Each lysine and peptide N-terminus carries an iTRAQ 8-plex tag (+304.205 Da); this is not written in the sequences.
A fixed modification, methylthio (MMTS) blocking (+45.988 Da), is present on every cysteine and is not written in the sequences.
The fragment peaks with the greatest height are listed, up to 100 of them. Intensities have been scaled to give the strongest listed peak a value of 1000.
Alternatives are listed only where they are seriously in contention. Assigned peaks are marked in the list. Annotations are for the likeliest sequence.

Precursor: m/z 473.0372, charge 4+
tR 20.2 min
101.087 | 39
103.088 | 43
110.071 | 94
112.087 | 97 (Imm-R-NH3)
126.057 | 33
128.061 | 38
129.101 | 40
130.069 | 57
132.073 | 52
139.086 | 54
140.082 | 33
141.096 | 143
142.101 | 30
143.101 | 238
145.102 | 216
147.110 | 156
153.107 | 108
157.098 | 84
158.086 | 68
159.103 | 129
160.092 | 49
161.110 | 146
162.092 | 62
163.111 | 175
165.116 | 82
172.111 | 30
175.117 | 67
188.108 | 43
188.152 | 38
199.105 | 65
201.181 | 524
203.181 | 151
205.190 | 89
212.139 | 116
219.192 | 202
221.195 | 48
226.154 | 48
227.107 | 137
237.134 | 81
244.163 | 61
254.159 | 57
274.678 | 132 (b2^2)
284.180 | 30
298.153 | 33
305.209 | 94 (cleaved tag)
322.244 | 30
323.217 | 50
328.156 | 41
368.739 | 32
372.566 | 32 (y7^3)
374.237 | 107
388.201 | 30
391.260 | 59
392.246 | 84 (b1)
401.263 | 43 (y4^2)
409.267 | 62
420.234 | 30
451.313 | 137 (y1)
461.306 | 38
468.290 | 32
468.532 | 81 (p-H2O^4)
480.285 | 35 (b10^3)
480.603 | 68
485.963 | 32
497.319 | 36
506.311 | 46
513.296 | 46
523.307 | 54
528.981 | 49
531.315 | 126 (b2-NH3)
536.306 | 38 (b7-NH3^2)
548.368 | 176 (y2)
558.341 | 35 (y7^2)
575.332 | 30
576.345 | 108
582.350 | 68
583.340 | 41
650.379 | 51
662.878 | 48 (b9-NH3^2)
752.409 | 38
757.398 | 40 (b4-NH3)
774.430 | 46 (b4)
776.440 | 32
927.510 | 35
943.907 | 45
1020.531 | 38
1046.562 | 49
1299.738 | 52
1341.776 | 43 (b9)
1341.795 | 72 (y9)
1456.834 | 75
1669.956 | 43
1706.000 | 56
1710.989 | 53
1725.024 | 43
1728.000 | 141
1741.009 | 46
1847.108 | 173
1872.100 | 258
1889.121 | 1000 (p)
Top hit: SRPETGRPRPK
Confidence in the match: 90%
Modified residues: only the fixed ones; Chemical formula: C67[13C]14H141N27[15N]2O22; Calculated monoisotopic mass: 1888.1216 Da; Precursor mass error: -1.0 ppm; Explained intensity: 27%; Backbone bonds with an ion: 6 of 10; Stretches of unproven order: P3-E4, T5-R7, P8-R9

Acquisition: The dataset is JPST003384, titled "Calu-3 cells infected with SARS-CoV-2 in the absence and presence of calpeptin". Source organism: Homo sapiens. The sample: strain: Calu-3; material: cells. Proteolysis was carried out with trypsin. Instrument of acquisition: TripleTOF 5600.